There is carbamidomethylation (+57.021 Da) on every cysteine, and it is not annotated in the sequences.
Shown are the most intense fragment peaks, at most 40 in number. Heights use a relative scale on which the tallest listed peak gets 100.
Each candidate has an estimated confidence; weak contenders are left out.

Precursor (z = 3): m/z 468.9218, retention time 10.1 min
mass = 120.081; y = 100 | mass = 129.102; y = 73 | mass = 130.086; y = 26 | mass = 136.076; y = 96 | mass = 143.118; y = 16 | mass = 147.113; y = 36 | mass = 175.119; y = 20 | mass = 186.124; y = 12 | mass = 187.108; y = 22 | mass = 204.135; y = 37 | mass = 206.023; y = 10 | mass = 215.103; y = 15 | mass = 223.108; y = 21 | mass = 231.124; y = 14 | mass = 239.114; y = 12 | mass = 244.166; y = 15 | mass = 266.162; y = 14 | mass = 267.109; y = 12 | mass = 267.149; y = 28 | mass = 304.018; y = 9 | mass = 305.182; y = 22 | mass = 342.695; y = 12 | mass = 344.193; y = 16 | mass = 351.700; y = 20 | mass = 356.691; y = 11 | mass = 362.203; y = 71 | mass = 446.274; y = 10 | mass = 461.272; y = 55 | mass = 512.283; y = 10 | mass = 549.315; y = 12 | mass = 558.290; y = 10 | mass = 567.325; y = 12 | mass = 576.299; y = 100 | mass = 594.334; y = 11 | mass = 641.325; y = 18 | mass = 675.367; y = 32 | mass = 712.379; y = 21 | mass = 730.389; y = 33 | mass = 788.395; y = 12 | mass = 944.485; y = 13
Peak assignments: 129.102 is y(1)-H2O; 130.086 is y(1)-NH3; 136.076 is imm Y; 147.113 is y(1); 186.124 is y(2)-H2O; 187.108 is y(2)-NH3; 204.135 is y(2); 215.103 is internal VD; 239.114 is internal HT; 266.162 is b(2); 305.182 is y(3); 344.193 is y(4)-H2O; 356.691 is b(6)-H2O^2+; 362.203 is y(4); 461.272 is y(5); 549.315 is b(5)-H2O; 558.290 is y(6)-H2O; 567.325 is b(5); 576.299 is y(6); 675.367 is y(7); 712.379 is b(6)-H2O; 730.389 is b(6); 944.485 is b(8)
Assignment: KHTLSYVDVGTGK
Posterior probability: 0.99
Modifications: none | Chemical formula: C62H101N17O20 | Precursor error: +1.9 ppm | Intensity explained: 69% | Bonds covered: 9 of 12 | Source protein: Succinate dehydrogenase [ubiquinone] flavoprotein subunit, mitochondrial (SDHA, P31040)

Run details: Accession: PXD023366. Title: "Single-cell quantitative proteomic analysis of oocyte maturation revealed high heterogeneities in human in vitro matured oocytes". Source organism: Homo sapiens. The sample: material: oocyte (single cell); time: germinal vesicle stage; treatment: none (immature). The proteins were cleaved with trypsin. Spectra were acquired by HCD fragmentation; the instrument was Q Exactive HF.